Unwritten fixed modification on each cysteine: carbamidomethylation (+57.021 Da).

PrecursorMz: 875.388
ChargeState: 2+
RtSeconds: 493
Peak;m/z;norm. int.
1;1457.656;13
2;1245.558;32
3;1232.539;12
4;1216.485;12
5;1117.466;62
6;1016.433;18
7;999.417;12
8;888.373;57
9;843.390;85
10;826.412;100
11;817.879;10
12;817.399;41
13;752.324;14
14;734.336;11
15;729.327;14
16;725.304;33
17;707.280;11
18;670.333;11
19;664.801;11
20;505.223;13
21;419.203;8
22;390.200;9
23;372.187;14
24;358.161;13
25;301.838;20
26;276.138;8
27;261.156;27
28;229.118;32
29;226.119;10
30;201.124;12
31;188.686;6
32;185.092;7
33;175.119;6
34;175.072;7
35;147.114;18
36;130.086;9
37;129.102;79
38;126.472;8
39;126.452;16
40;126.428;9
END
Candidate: VEEM[Oxidation]KTQYGYDENK [very high, 99%]
Mods: oxidation on M4 | Formula: C74H112N18O29S | Explained intensity: 64% | Protein match: ACB domain-containing protein (SMACR_01001, A0A8S8ZKQ8) | Observed mass: 1748.761 Da | Residues the ladder does not order: V1-E2, M4-K5, G9-Y10
Peaks accounted for: y1-H2O 129.102; y1-NH3 130.086; y1 147.114; a2 201.124; b2 229.118; y2 261.156; int(M[Oxidation]K) 276.138; b3 358.161; y3-H2O 372.187; y3 390.200; y4 505.223; y6 725.304; b6 734.336; y12-H2O(2+) 752.324; p-CH4SO(2+) 843.390; y7 888.373; y8-NH3 999.417; y8 1016.433; y9 1117.466; b10 1245.558; y12-CH4SO 1457.656

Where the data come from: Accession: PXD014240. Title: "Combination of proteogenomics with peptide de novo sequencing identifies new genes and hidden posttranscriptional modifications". Sample organism: Sordaria macrospora. Recorded for this sample: strain: R19027 (wild type); genotype: wild type; genome: PRJNA391581; material: mycelium; time: 7 days; medium: BMM liquid medium; method: trypsin digestion, pH 8. Proteins were proteolysed with trypsin.